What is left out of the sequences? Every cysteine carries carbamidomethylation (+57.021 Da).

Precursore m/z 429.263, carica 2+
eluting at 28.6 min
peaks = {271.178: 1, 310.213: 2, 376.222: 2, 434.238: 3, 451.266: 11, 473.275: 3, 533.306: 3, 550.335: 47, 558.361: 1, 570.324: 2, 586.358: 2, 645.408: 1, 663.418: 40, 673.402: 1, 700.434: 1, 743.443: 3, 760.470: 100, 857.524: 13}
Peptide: PPIVYLR
Confidence: very strong
Modified residues: none | Elemental formula: C42H68N10O9 | Theoretical neutral mass: 856.5171 Da | Share of listed intensity explained: 98% | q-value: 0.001 | Observed mass: 856.511 Da | Stretches of unproven order: L6-R7
Peaks accounted for:
451.266  y3
550.335  y4
663.418  y5
760.470  y6
570.324  b5
271.178  y2-NH3
434.238  y3-NH3
533.306  y4-NH3
743.443  y6-NH3
857.524  precursor
310.213  int(PIV)
376.222  int(IVY)
473.275  int(PIVY)
586.358  int(PIVYL)

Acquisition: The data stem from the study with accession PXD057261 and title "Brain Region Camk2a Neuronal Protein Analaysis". Derived from Mus musculus. Brain tissue sonicated in urea/SDS lysis buffer, lipid and nucleic acid removal, pre-clearing, enrichment of azide-labelled proteins on DBCO agarose beads, digestion, desalting; nanoElute C18 25 cm, 32 min gradient, timsTOF Pro DDA-PASEF. The sample: extract: BONCAT-labelled protein enrichment (DBCO beads). Cleavage enzyme: trypsin. Acquisition instrument: timsTOF Pro.